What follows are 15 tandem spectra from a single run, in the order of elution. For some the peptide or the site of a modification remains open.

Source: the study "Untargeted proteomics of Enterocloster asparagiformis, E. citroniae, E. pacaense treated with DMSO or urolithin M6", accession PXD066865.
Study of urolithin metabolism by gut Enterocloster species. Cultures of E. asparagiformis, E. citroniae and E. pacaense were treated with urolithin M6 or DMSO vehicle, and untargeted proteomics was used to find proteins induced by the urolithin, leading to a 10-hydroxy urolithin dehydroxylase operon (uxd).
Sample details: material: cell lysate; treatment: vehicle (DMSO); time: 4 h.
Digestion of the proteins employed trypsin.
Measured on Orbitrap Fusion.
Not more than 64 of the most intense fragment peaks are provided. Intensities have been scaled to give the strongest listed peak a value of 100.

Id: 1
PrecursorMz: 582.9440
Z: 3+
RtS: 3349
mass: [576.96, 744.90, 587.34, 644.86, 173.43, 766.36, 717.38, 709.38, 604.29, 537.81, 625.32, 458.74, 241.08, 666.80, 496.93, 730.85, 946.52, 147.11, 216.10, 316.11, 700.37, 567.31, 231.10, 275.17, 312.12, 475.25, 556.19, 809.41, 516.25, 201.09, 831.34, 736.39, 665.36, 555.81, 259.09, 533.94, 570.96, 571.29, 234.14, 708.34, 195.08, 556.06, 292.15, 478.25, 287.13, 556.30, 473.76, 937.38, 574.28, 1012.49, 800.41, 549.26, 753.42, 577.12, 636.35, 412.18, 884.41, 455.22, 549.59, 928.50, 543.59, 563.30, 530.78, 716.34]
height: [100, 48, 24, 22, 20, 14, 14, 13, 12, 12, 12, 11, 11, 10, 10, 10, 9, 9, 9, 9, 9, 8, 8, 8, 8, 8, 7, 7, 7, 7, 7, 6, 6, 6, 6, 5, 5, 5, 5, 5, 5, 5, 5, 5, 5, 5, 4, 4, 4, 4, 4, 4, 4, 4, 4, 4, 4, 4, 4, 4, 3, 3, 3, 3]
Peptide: TNAKDADDYK[Carboxymethyl]FSVSK (prob. 40%)
Annotation:
| m/z | ion |
|---|---|
| 147.11 | y1 |
| 234.14 | y2 |
| 567.31 | y5 |
| 753.42 | y6 |
| 458.74 | y7 2+ |
| 516.25 | y8 2+ |
| 666.80 | y11 2+ |
| 730.85 | y12 2+ |
| 766.36 | y13 2+ |
| 216.10 | b2 |
| 287.13 | b3 |
| 831.34 | b8 |
| 736.39 | y6-NH3 |

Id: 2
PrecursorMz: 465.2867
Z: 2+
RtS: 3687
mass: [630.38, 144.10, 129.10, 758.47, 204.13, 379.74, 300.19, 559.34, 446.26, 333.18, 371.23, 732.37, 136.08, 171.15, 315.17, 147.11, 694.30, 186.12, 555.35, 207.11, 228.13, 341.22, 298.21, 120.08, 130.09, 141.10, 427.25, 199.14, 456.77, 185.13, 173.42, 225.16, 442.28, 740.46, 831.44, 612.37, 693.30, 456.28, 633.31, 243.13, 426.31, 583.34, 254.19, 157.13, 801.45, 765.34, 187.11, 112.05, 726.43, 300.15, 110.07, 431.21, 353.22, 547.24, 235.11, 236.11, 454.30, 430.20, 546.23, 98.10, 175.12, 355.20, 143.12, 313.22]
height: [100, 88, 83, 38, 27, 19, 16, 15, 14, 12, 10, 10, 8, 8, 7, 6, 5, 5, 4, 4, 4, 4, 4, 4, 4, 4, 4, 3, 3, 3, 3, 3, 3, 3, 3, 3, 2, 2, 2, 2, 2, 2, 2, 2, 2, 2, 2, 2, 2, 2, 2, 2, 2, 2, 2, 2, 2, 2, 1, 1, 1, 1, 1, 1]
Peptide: unassigned

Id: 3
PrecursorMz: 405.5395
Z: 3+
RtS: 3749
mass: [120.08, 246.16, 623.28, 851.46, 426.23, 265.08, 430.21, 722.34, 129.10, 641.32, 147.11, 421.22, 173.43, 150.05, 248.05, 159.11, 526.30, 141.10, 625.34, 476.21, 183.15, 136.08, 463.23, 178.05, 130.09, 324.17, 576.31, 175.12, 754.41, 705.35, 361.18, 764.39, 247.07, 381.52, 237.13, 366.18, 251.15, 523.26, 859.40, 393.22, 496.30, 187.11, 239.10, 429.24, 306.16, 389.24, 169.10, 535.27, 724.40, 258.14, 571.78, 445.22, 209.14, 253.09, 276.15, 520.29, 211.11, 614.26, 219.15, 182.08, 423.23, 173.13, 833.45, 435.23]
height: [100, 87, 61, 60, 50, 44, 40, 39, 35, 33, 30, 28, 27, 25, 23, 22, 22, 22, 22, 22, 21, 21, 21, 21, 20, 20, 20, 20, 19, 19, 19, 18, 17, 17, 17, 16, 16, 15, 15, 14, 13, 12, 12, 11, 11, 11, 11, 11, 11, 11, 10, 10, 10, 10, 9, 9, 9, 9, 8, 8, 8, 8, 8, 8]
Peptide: APSVHVFDDAR as its M+1 isotope (prob. 99%)
Formula: C53H80N16O17
Protein match: M42 glutamyl aminopeptidase (CLOSTASPAR_00420, C0CTX1)
Residues whose order the peaks leave open: S3-V4
Annotation:
| m/z | ion |
|---|---|
| 175.12 | y1 |
| 246.16 | y2 |
| 361.18 | y3 |
| 476.21 | y4 |
| 623.28 | y5 |
| 722.34 | y6 |
| 859.40 | y7 |
| 430.21 | y7 2+ |
| 523.26 | y9 2+ |
| 571.78 | y10 2+ |
| 381.52 | y10 3+ |
| 169.10 | b2 |
| 141.10 | a2 |
| 306.16 | internal SVH-H2O |
| 324.17 | internal SVH |
| 421.22 | internal PSVH |
| 423.23 | internal SVHV |
| 520.29 | internal PSVHV |
| 120.08 | Imm-F |

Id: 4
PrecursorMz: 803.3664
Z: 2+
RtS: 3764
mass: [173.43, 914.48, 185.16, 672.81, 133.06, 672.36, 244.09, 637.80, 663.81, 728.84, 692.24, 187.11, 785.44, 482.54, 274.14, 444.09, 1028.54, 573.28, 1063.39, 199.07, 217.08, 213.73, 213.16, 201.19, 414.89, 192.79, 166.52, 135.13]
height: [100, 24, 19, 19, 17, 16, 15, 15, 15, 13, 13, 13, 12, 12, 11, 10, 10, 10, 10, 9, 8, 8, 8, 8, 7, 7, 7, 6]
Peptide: IVSK[Carboxymethyl]ADLEGGDNSEN (prob. 70%)
Annotation:
| m/z | ion |
|---|---|
| 133.06 | y1 |
| 692.24 | y7 |
| 213.16 | b2 |
| 785.44 | b7 |
| 914.48 | b8 |
| 672.81 | b13 2+ |
| 244.09 | y2-H2O |
| 663.81 | b13-H2O 2+ |
| 185.16 | a2 |

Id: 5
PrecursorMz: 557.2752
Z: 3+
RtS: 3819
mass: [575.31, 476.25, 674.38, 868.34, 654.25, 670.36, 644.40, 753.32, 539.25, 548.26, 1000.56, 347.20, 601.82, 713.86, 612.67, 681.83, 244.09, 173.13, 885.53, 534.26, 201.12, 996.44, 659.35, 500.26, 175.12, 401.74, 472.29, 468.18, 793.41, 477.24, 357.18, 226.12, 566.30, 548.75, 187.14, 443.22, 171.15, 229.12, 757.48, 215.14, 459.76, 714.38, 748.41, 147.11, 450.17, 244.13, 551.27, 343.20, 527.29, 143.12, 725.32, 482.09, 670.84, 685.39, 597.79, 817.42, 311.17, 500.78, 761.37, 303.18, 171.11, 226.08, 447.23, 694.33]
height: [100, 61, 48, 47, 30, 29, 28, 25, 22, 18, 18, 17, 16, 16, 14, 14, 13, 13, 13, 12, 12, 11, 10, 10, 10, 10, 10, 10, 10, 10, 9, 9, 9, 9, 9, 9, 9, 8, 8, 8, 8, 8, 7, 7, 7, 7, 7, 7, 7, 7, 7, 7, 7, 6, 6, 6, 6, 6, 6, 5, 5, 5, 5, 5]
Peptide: [Formyl]-GSASHADVDKVVEATR (prob. 45%); GS[Formyl]ASHADVDKVVEATR (prob. 35%)
Annotation (top candidate):
| m/z | ion |
|---|---|
| 175.12 | y1 |
| 347.20 | y3 |
| 476.25 | y4 |
| 575.31 | y5 |
| 674.38 | y6 |
| 401.74 | y7 2+ |
| 566.30 | y10 2+ |
| 601.82 | y11 2+ |
| 670.36 | y12 2+ |
| 713.86 | y13 2+ |
| 244.09 | b3 |
| 468.18 | b5 |
| 654.25 | b7 |
| 753.32 | b8 |
| 868.34 | b9 |
| 996.44 | b10 |
| 548.26 | b11 2+ |
| 597.79 | b12 2+ |
| 226.08 | b3-H2O |
| 450.17 | b5-H2O |
| 539.25 | b11-H2O 2+ |
| 725.32 | a8 |
| 551.27 | prec-H2O 3+ |
| 201.12 | internal VE-CO |
| 229.12 | internal VE |
| 244.13 | internal DK |
| 343.20 | internal VDK |

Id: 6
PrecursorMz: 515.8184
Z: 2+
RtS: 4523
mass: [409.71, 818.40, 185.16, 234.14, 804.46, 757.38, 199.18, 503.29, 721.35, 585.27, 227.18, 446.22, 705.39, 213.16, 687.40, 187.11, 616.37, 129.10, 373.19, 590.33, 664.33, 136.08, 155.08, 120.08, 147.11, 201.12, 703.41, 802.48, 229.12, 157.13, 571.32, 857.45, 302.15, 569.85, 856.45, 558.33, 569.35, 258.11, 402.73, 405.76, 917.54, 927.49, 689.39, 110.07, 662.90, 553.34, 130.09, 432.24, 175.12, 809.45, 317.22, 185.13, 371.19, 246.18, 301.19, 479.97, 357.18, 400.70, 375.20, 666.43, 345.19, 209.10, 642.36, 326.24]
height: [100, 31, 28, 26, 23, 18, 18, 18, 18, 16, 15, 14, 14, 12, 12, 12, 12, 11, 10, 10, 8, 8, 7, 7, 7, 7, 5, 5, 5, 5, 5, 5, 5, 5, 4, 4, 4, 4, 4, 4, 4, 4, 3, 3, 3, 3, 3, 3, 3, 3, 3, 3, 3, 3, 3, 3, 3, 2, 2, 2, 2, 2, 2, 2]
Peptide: ILVFAK[Carboxymethyl]GPK (prob. 75%)
Annotation:
| m/z | ion |
|---|---|
| 147.11 | y1 |
| 301.19 | y3 |
| 558.33 | y5 |
| 705.39 | y6 |
| 804.46 | y7 |
| 402.73 | y7 2+ |
| 917.54 | y8 |
| 227.18 | b2 |
| 326.24 | b3 |
| 129.10 | y1-H2O |
| 130.09 | y1-NH3 |
| 199.18 | a2 |
| 120.08 | Imm-F |

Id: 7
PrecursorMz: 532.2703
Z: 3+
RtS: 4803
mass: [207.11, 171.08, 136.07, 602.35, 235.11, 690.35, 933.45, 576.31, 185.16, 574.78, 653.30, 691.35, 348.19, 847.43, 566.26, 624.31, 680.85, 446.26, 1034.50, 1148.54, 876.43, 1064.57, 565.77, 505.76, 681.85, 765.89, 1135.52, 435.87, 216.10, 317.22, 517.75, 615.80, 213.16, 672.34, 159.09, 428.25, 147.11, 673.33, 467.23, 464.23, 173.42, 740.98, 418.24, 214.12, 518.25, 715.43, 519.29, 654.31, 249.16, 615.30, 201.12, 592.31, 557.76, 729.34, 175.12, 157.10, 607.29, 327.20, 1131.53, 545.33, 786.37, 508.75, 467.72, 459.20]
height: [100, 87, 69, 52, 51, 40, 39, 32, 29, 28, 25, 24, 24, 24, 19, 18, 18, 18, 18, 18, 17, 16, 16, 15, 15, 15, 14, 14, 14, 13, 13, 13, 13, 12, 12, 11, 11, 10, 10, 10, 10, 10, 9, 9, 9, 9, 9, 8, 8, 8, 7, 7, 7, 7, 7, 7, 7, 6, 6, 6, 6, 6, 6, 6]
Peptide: AYLVNTGWNGTGK[Carboxymethyl]R (prob. 70%)
Annotation:
| m/z | ion |
|---|---|
| 175.12 | y1 |
| 418.24 | y3 |
| 519.29 | y4 |
| 576.31 | y5 |
| 690.35 | y6 |
| 876.43 | y7 |
| 933.45 | y8 |
| 467.23 | y8 2+ |
| 1034.50 | y9 |
| 517.75 | y9 2+ |
| 1148.54 | y10 |
| 574.78 | y10 2+ |
| 624.31 | y11 2+ |
| 680.85 | y12 2+ |
| 235.11 | b2 |
| 348.19 | b3 |
| 672.34 | y6-H2O |
| 673.33 | y6-NH3 |
| 508.75 | y9-H2O 2+ |
| 1131.53 | y10-NH3 |
| 565.77 | y10-H2O 2+ |
| 566.26 | y10-NH3 2+ |
| 615.30 | y11-H2O 2+ |
| 615.80 | y11-NH3 2+ |
| 207.11 | a2 |
| 185.16 | internal LV-CO |
| 213.16 | internal LV |
| 214.12 | internal VN |
| 216.10 | internal NT |
| 327.20 | internal LVN |
| 428.25 | internal LVNT |
| 459.20 | internal NTGW |
| 136.07 | Imm-Y |
| 159.09 | Imm-W |

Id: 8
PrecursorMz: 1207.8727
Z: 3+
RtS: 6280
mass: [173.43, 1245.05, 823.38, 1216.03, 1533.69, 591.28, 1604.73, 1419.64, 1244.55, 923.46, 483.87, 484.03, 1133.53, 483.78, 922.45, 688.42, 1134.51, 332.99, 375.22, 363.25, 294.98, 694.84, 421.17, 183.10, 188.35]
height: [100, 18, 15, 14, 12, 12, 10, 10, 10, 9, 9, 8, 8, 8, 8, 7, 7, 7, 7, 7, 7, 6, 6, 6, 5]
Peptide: VYEQAQASGQAGPGPDM[Oxidation]GGAQAGGPADDVVDADFKEV as its M+1 isotope (prob. 85%)
Formula: C152H230N42O59S
Protein match: Chaperone protein DnaK (dnaK, C0D4R5)
Residues whose order the peaks leave open: V1-A5, Q6-A11, P13-Q21, P25-V29, D31-F34, K35-V37
Annotation:
| m/z | ion |
|---|---|
| 375.22 | y3 |
| 823.38 | y7 |
| 922.45 | y8 |
| 1419.64 | y13 |
| 1533.69 | y15 |
| 1604.73 | y16 |
| 1216.03 | y25 2+ |
| 1244.55 | y26 2+ |
| 591.28 | b5 |
| 1133.53 | b11 |
| 421.17 | internal YEQ |
| 1245.05 | y26 2+ isotope |

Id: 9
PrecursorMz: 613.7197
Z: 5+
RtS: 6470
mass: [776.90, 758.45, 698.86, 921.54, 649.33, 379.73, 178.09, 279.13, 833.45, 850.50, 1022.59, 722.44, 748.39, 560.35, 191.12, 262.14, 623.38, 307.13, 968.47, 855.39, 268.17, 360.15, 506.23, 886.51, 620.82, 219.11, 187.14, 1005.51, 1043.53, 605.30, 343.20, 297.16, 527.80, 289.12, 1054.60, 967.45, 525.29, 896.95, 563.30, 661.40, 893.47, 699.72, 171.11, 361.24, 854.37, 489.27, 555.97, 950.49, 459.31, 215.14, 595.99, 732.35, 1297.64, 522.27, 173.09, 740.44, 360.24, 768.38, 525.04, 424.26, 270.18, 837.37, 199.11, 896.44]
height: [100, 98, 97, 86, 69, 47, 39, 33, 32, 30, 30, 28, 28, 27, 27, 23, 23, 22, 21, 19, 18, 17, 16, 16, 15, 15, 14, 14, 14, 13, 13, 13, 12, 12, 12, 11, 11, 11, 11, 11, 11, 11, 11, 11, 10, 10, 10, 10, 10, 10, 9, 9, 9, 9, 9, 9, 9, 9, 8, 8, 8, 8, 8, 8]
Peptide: FADTYKELPTLAFTHFQPAQPTTVGKR (prob. 65%); FADNYKDLPTLAFTHFQPAQPTTVGKR as its M+1 isotope (prob. 20%)
Annotation (top candidate):
| m/z | ion |
|---|---|
| 360.24 | y3 |
| 459.31 | y4 |
| 560.35 | y5 |
| 661.40 | y6 |
| 758.45 | y7 |
| 379.73 | y7 2+ |
| 886.51 | y8 |
| 1054.60 | y10 |
| 527.80 | y10 2+ |
| 893.47 | y16 2+ |
| 595.99 | y16 3+ |
| 699.72 | y19 3+ |
| 219.11 | b2 |
| 855.39 | b7 |
| 968.47 | b8 |
| 740.44 | y7-H2O |
| 837.37 | b7-H2O |
| 191.12 | a2 |
| 297.16 | internal QPA |

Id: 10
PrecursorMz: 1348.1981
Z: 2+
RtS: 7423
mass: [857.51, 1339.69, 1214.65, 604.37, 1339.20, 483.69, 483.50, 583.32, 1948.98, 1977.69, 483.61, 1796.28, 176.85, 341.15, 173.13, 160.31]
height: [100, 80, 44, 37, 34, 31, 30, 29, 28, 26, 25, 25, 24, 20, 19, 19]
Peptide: TTLFNGLTGSNQFVGNWPGVTVEKK as its M+1 isotope (prob. 55%)
Annotation:
| m/z | ion |
|---|---|
| 604.37 | y5 |
| 857.51 | y8 |
| 1214.65 | y11 |
| 1339.20 | prec-NH3 2+ |

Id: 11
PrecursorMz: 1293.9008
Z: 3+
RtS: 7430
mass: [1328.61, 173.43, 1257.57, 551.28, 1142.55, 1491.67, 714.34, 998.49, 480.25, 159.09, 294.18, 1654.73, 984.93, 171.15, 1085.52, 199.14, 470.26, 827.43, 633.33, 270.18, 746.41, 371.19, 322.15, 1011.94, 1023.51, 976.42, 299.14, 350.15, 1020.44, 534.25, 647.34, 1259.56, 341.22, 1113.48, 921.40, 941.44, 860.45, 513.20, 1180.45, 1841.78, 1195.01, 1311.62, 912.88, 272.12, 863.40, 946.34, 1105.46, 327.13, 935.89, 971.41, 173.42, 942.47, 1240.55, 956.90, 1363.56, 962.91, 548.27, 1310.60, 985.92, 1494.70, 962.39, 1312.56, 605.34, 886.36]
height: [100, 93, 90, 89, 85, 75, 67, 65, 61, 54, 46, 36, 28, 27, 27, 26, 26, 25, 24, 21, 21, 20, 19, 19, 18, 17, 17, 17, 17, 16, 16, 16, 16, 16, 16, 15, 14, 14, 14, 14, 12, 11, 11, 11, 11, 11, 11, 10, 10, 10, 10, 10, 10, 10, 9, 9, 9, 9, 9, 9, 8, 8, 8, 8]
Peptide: VVAAEYLNEGK[Carbamyl]YNDDEDAWYYADGSGNLYAGEFK (prob. 80%)
Annotation:
| m/z | ion |
|---|---|
| 294.18 | y2 |
| 480.25 | y4 |
| 551.28 | y5 |
| 714.34 | y6 |
| 827.43 | y7 |
| 998.49 | y9 |
| 1085.52 | y10 |
| 1142.55 | y11 |
| 1257.57 | y12 |
| 1328.61 | y13 |
| 1491.67 | y14 |
| 1654.73 | y15 |
| 199.14 | b2 |
| 270.18 | b3 |
| 341.22 | b4 |
| 470.26 | b5 |
| 633.33 | b6 |
| 746.41 | b7 |
| 860.45 | b8 |
| 984.93 | b17 2+ |
| 1020.44 | b18 2+ |
| 1113.48 | b19 2+ |
| 1195.01 | b20 2+ |
| 534.25 | y5-NH3 |
| 1240.55 | y12-NH3 |
| 1310.60 | y13-H2O |
| 976.42 | b17-NH3 2+ |
| 1011.94 | b18-NH3 2+ |
| 171.15 | a2 |
| 272.12 | internal AAE |
| 299.14 | internal YY-CO |
| 327.13 | internal YY |
| 371.19 | internal VAAE |
| 159.09 | Imm-W |

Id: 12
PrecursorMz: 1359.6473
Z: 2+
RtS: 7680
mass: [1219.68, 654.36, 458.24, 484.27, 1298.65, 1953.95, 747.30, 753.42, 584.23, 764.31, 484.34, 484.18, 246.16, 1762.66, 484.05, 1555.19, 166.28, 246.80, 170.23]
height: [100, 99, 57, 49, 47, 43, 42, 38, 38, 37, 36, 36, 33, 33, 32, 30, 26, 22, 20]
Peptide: AGAESANYPFC[+58.0055]TIDPNVGVVPVPDAR as its M+1 isotope (prob. 60%)
Annotation:
| m/z | ion |
|---|---|
| 246.16 | y2 |
| 458.24 | y4 |
| 654.36 | y6 |
| 753.42 | y7 |
| 1219.68 | y12 |
| 1953.95 | y18 |
| 764.31 | b8 |
| 584.23 | b7-NH3 |
| 747.30 | b8-NH3 |

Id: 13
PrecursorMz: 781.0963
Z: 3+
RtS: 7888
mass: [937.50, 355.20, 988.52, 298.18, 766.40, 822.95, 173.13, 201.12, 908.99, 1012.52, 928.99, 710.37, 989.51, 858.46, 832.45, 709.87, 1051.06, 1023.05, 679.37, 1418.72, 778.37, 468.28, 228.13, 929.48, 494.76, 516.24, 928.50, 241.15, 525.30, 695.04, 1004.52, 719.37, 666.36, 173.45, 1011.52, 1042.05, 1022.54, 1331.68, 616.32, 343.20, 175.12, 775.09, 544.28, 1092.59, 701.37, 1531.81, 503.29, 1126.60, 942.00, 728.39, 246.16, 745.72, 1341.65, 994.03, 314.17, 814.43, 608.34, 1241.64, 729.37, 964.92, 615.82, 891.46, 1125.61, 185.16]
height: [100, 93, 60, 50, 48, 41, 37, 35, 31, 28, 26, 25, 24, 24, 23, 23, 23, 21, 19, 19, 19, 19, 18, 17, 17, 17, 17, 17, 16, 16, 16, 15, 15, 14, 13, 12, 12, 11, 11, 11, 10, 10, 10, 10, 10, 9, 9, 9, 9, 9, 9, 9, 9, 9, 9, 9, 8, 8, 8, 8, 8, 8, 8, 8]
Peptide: [Formyl]-VLGGLGTAIISTNQGVITDKEAR (prob. 90%)
Formula: C100H173N29O35
Residues whose order the peaks leave open: V1-L2, N13-V16, T18-D19, K20-E21
Annotation:
| m/z | ion |
|---|---|
| 175.12 | y1 |
| 246.16 | y2 |
| 503.29 | y4 |
| 719.37 | y6 |
| 832.45 | y7 |
| 615.82 | y11 2+ |
| 1331.68 | y12 |
| 666.36 | y12 2+ |
| 1418.72 | y13 |
| 709.87 | y13 2+ |
| 1531.81 | y14 |
| 766.40 | y14 2+ |
| 822.95 | y15 2+ |
| 858.46 | y16 2+ |
| 908.99 | y17 2+ |
| 937.50 | y18 2+ |
| 994.03 | y19 2+ |
| 1022.54 | y20 2+ |
| 1051.06 | y21 2+ |
| 241.15 | b2 |
| 298.18 | b3 |
| 355.20 | b4 |
| 468.28 | b5 |
| 525.30 | b6 |
| 814.43 | y7-H2O |
| 928.50 | y18-H2O 2+ |
| 928.99 | y18-NH3 2+ |
| 1042.05 | y21-H2O 2+ |
| 608.34 | b7-H2O |
| 679.37 | b8-H2O |
| 775.09 | prec-H2O 3+ |
| 173.13 | internal IS-CO |
| 201.12 | internal IS |
| 228.13 | internal LGG |
| 343.20 | internal LGTA |
| 616.32 | y11 2+ isotope |
| 710.37 | y13 2+ isotope |
| 1023.05 | y20 2+ isotope |

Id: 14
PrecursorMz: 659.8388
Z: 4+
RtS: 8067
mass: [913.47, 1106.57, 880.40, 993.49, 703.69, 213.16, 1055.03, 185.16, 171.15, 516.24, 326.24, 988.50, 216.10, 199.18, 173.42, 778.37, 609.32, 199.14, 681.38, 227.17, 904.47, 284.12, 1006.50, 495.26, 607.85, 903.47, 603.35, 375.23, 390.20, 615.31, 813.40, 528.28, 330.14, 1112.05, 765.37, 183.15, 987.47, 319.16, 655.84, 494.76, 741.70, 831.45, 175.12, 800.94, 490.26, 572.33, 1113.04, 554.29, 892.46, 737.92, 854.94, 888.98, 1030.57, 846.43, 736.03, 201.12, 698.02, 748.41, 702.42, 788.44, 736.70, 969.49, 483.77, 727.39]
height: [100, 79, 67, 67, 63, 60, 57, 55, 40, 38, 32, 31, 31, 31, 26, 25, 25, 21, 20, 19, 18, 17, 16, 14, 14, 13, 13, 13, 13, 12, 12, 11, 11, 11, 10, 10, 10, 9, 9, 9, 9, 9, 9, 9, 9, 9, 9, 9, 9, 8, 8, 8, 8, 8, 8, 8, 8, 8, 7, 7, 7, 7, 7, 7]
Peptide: VVSQNPGEPEFHQAVK[Carboxymethyl]EVLDSLR (prob. 65%)
Annotation:
| m/z | ion |
|---|---|
| 175.12 | y1 |
| 375.23 | y3 |
| 490.26 | y4 |
| 603.35 | y5 |
| 702.42 | y6 |
| 831.45 | y7 |
| 913.47 | y15 2+ |
| 609.32 | y15 3+ |
| 1006.50 | y17 2+ |
| 1055.03 | y18 2+ |
| 703.69 | y18 3+ |
| 1112.05 | y19 2+ |
| 741.70 | y19 3+ |
| 813.40 | y21 3+ |
| 846.43 | y22 3+ |
| 199.14 | b2 |
| 528.28 | b5 |
| 904.47 | y15-H2O 2+ |
| 969.49 | y16-NH3 2+ |
| 171.15 | a2 |
| 284.12 | internal PGE |
| 330.14 | internal SQN |

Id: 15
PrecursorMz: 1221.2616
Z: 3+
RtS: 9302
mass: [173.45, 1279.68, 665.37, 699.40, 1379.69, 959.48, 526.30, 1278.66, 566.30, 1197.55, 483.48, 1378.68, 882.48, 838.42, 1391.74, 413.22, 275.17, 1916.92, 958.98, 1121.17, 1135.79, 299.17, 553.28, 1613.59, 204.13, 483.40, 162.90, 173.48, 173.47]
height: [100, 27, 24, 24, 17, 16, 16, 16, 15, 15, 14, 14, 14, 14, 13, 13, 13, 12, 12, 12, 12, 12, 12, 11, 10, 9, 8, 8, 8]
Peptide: VGVKTDVPC[+58.0055]FSLLNTATGEYEGLEDDLAYNIAGK as its M+1 isotope (prob. 60%)
Annotation:
| m/z | ion |
|---|---|
| 204.13 | y2 |
| 275.17 | y3 |
| 1378.68 | y13 |
| 699.40 | b7 |
| 1379.69 | y13 isotope |